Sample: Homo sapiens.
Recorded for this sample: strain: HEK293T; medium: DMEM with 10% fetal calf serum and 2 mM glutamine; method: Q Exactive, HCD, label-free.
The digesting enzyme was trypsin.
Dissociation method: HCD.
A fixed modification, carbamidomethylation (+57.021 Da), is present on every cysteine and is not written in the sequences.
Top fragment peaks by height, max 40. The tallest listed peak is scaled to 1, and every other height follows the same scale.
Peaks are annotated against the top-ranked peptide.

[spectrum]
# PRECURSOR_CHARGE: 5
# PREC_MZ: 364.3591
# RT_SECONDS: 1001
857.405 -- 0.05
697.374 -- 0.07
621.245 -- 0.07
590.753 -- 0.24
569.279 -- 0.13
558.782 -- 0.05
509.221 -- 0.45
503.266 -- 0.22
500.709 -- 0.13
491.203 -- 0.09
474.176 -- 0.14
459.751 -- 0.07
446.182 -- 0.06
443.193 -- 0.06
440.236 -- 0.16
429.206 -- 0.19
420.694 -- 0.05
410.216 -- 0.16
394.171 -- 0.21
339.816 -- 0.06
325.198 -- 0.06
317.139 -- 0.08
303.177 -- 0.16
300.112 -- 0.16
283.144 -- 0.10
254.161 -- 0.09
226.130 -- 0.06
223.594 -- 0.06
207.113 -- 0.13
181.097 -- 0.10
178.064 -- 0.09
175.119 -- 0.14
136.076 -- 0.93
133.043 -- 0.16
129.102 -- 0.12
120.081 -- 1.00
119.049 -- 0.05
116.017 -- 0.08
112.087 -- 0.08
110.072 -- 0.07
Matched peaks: immonium F 120.08 | immonium Y 136.08 | y7++ 509.22 | y8++ 590.75 | y8+++ 394.17 | y6++ 429.21 | y2 303.18 | a1 133.04 | y3 440.24 | b2-NH3 300.11 | b4-NH3 474.18 | y1 175.12 | y7-NH3++ 500.71 | y4 569.28 | b4 491.20 | b2 317.14 | immonium R-NH3 112.09 | y5 697.37 | b5-NH3 621.25 | immonium H 110.07 | y9+++ 443.19 | y7+++ 339.82 | y6 857.41 | y6-NH3++ 420.69
Peptide: CRSSFYCCKEHQR (99%)
Modified residues: only the fixed ones
Chemical formula: C73H112N26O23S3
Error: +1.9 ppm
Explained intensity: 76%
Order taken from the database: C1-R2